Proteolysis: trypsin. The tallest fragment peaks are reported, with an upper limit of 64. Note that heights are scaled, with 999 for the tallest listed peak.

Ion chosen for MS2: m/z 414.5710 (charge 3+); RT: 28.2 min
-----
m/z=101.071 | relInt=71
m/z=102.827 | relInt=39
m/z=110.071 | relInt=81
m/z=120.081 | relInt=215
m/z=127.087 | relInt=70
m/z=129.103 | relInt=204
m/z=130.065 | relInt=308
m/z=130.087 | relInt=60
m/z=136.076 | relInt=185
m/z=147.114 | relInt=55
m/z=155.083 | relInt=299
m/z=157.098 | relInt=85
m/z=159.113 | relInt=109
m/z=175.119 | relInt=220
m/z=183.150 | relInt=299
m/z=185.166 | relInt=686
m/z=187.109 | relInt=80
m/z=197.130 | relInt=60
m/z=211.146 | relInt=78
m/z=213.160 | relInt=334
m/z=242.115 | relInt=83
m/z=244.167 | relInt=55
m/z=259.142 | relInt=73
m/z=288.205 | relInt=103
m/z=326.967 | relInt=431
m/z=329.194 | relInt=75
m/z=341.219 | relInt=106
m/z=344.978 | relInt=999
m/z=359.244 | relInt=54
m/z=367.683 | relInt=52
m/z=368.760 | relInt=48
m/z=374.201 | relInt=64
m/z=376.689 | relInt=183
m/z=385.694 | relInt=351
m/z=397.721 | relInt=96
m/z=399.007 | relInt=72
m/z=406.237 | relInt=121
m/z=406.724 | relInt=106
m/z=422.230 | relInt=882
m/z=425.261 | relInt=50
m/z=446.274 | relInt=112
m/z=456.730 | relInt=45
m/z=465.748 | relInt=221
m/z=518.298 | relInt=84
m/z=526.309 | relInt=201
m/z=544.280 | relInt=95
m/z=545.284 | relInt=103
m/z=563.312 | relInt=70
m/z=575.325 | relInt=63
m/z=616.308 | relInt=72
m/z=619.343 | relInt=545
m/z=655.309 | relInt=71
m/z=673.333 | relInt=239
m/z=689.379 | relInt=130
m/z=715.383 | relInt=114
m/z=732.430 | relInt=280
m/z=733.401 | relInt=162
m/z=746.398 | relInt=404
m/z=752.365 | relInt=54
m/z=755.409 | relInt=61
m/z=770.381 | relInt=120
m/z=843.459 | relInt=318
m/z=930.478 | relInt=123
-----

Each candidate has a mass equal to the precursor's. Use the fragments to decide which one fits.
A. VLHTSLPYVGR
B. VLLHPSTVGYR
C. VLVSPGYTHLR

C, i.e. VLVSPGYTHLR. Count the b and y ions that match: 2 for A, 2 for B and 11 for C.

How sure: 99%
Assigned peaks:
m/z 110.071: H immonium
m/z 136.076: Y immonium
m/z 175.119: y1
m/z 185.166: a2
m/z 213.160: b2
m/z 242.115: int SPG
m/z 288.205: y2
m/z 422.230: y7(2+)
m/z 425.261: y3
m/z 456.730: y8-H2O(2+)
m/z 465.748: y8(2+)
m/z 526.309: y4
m/z 563.312: y10-NH3(2+)
m/z 689.379: y5
m/z 746.398: y6
m/z 843.459: y7
m/z 930.478: y8